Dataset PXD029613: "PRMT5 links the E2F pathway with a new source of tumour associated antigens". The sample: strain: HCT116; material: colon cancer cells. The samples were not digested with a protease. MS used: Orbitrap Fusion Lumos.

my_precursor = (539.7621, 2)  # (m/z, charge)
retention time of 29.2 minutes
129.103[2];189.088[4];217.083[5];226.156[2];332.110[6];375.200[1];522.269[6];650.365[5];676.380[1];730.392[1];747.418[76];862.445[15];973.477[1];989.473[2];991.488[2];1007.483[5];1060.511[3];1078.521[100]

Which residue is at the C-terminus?
Alanine (A).

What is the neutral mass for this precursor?
Using (m/z − 1.00728) × 2, the mass is 1077.510 Da.

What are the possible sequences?
SEDPKFREA
Match confidence: confident, 99%

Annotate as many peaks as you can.
a2	189.088
b2	217.083
internal PK	226.156
b3	332.110
y3	375.200
y4	522.269
y5	650.365
y6-17	730.392
y6	747.418
y7	862.445
y8-18	973.477
b8	989.473
y8	991.488
precursor	1078.521